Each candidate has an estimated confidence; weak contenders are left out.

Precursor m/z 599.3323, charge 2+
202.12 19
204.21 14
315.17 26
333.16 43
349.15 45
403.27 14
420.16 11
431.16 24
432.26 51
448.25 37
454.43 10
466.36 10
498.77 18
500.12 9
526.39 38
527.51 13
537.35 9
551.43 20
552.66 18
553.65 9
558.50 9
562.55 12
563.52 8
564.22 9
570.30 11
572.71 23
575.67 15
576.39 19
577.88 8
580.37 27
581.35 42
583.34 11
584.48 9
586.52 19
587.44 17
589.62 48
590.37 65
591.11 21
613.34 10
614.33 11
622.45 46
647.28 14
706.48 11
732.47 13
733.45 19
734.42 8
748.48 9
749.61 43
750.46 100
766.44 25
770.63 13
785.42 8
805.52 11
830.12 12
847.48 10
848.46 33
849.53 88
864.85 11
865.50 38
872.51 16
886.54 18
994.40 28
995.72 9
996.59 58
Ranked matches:
- SNFVQALVEGK[Label:13C(6)] (very high, 99%)
PTMs: a heavy SILAC label on K11; Intensity explained: 40%; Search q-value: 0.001; From protein: Glucosidase 2 subunit beta (GTB1, Q04924); Protein's organism: Saccharomyces cerevisiae; Stretches of unproven order: S1-N2, L7-K11
Peak annotations: y(5) at 551.43, y(6) +A at 622.45, y(7) +Q at 750.46, y(8) +V at 849.53, y(9) +F at 996.59, y(9)++ at 498.77, b(2) +SN at 202.12, b(3) +F at 349.15, b(4) +V at 448.25, b(5) +Q at 576.39, b(6) +A at 647.28, y(7)-NH3 at 733.45, b(4)-NH3 at 431.16, y(7)-H2O or a(7) at 732.47, parent-H2O++ at 590.37, y(7)-NH3 13C at 734.42

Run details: Sample origin: Saccharomyces cerevisiae. Conditions of this sample: material: daughter cells; treatment: alpha-factor synchronization; time: one cell cycle after G1 release; fraction: fraction 10. The proteins underwent trypsin digestion. The mass spectrometer was LTQ Orbitrap. Low-resolution MS/MS; allow 0.5 m/z on fragment masses.